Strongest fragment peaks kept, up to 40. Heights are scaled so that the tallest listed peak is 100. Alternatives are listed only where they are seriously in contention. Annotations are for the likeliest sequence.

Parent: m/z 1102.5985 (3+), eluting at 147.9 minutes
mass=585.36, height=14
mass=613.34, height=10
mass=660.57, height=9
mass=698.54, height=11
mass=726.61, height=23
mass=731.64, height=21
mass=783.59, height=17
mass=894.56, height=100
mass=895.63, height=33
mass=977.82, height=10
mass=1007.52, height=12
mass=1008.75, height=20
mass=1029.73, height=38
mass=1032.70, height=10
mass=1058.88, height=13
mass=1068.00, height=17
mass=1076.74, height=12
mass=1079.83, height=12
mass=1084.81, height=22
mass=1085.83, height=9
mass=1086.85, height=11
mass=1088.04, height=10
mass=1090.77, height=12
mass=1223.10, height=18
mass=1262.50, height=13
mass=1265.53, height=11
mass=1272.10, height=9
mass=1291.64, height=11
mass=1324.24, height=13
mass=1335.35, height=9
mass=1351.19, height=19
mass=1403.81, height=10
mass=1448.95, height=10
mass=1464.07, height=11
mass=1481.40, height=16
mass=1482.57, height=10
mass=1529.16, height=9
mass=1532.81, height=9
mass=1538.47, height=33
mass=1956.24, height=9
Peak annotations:
y6	660.57
y8	894.56
y9	1007.52
y13	1464.07
y24++	1262.50
y27++	1403.81
b6	613.34
b7	726.61
b8	783.59
b11	1008.75
b20	1956.24
b29++	1481.40
y10-H2O	1076.74
b16-H2O++	731.64
b30-H2O++	1529.16
a7	698.54
a12	1079.83
y8 iso1	895.63
Match: M(+15.99)LS(-18.01)VAIIGPGAVGTTIAYELQQSLPHTTLIGR (prob. 0.35)

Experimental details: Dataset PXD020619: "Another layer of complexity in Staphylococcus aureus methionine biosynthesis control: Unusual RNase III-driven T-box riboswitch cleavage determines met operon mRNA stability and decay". The sample was obtained from Staphylococcus aureus subsp. aureus str. Newman. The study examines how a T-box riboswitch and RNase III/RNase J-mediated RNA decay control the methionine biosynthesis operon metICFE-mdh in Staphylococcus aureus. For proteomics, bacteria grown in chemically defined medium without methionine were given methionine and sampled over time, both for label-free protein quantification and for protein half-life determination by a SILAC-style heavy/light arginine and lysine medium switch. Sample details: strain: Newman; material: cells; medium: chemically defined medium without methionine; treatment: methionine addition after methionine deprivation; dose: 10 mM methionine; time: 60 min after methionine addition; method: Orbitrap Elite, label-free. Proteins were proteolysed with trypsin. Precursor fragmentation: CID. MS2 resolution: low (0.5 m/z tolerance).